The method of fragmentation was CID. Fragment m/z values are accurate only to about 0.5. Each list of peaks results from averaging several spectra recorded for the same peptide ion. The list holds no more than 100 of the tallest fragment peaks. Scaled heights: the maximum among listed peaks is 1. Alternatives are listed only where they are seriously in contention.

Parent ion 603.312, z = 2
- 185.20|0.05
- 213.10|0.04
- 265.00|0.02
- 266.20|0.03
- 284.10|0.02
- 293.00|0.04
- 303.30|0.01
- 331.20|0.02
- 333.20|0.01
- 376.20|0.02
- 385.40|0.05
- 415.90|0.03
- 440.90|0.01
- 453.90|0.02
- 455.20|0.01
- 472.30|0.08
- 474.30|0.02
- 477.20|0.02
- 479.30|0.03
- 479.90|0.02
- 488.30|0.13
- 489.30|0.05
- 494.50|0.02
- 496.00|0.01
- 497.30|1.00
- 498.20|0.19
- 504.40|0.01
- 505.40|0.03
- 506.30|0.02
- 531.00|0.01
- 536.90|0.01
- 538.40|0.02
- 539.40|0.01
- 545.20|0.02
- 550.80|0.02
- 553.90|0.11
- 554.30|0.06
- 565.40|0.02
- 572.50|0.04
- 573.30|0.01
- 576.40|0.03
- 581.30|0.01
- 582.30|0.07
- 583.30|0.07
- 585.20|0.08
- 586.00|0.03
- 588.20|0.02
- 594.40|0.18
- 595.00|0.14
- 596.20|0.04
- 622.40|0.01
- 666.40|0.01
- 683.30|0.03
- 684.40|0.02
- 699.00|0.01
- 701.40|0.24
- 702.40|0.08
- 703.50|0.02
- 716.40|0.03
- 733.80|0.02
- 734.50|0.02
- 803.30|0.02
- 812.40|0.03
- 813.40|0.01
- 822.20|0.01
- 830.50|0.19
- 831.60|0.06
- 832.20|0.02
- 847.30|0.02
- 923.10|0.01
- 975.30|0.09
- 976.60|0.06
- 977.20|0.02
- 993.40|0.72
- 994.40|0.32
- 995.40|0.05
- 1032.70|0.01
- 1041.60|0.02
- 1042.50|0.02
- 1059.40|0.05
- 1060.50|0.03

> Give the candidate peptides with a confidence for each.
VIYETQSTHK
Posterior probability: 99%

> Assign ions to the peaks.
385.40 = y3; 472.30 = y4; 701.40 = y6; 830.50 = y7; 415.90 = y7^2; 993.40 = y8; 497.30 = y8^2; 553.90 = y9^2; 213.10 = b2; 505.40 = b4; 1059.40 = b9; 266.20 = y2-18; 582.30 = y5-18; 683.30 = y6-18; 812.40 = y7-18; 975.30 = y8-18; 716.40 = b6-18; 185.20 = a2; 477.20 = a4; 488.30 = y8-18^2 or b4-17; 594.40 = prec-18^2; 702.40 = y6 isotope; 831.60 = y7 isotope; 994.40 = y8 isotope; 1060.50 = b9 isotope

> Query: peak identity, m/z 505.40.
The peak at m/z 505.40 comes from b4, that is, the first 4 residues (VIYE), charge 1+.

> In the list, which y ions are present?
y3, y4, y6, y7, y8 and y9.

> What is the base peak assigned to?
The peak at m/z 497.30 is assigned to y8^2, which represents the last 8 residues (YETQSTHK), charge 2+.